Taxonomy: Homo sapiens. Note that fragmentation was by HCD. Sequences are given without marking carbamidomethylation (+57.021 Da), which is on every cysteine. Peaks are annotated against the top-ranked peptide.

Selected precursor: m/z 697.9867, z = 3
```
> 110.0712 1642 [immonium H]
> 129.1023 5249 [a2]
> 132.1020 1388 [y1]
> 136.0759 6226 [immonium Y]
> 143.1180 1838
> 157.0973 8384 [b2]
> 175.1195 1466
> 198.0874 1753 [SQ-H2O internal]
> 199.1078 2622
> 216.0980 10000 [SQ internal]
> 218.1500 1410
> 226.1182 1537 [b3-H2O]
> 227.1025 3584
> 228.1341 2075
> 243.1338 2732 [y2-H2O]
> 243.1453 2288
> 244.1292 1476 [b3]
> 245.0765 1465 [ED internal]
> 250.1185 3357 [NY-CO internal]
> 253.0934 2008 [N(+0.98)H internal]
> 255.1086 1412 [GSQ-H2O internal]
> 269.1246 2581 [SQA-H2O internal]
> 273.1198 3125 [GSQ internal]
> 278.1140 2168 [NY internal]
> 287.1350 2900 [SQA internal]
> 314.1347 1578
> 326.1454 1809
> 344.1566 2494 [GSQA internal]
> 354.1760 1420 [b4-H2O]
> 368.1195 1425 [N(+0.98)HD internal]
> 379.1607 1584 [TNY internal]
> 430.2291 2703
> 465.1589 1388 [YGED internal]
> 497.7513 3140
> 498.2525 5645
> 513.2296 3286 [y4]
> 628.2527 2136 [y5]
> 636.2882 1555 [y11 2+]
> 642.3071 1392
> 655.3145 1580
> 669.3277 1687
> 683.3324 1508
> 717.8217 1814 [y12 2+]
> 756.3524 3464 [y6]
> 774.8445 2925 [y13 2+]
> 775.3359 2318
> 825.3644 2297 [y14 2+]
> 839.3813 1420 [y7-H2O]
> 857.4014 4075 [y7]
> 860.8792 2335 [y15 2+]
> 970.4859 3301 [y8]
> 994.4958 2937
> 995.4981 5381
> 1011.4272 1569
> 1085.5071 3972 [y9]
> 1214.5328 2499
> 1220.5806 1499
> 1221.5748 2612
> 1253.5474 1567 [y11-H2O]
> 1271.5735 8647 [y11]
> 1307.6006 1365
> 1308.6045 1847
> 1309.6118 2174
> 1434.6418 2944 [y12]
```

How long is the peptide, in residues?
It has 19 residues.

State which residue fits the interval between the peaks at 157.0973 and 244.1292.
The spacing of 87.0319 matches serine (S), whose residue mass is 87.0320.

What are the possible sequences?
VGSQATNYGEDLTKN(+0.98)HDEL, 99%

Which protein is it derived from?
Reticulocalbin-1 (RCN1, Q15293), residues 313 to 331.

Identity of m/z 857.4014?
The ion observed at m/z 857.4014 is y7. It represents the last 7 residues (TKNHDEL), charge 1+.